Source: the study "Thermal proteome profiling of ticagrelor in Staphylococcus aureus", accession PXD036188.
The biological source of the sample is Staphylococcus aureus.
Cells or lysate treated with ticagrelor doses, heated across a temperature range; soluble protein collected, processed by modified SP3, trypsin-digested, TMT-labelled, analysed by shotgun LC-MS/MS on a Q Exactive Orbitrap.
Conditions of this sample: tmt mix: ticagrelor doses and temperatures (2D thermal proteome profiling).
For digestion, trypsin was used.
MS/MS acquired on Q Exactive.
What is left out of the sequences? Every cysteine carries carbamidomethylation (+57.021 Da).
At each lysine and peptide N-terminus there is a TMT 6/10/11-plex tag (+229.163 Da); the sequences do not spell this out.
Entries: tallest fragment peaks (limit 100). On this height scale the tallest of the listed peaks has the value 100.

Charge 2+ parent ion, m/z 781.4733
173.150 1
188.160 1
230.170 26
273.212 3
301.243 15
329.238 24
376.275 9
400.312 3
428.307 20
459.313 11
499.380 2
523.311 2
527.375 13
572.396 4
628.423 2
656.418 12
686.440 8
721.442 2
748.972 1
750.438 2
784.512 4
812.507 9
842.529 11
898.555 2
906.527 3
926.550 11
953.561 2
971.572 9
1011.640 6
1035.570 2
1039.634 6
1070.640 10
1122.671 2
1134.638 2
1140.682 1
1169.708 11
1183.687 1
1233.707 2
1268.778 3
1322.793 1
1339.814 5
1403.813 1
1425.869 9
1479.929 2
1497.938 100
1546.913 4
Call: VVVEGVNIM[+15.9949]K
Probability correct: 99%
Could also be: none close
PTMs: oxidation on M9; Formula: C64[13C]8H126N14[15N]2O19S; Precursor error: +0.4 ppm; Matched intensity: 64%; Neutral mass: 1560.932 Da; Stretches of unproven order: G5-V6
Identified fragments:
376.275 y1
523.311 y2
750.438 y4
906.527 y6
1035.570 y7
1134.638 y8
1233.707 y9
329.238 b1
428.307 b2
527.375 b3
656.418 b4
812.507 b6
926.550 b7
1039.634 b8
459.313 y2-CH4SO
572.396 y3-CH4SO
686.440 y4-CH4SO
842.529 y6-CH4SO
971.572 y7-CH4SO
1070.640 y8-CH4SO
1169.708 y9-CH4SO
1122.671 b9-CH4SO
301.243 a1
400.312 a2
499.380 a3
628.423 a4
784.512 a6
898.555 a7
1011.640 a8
230.170 intact tag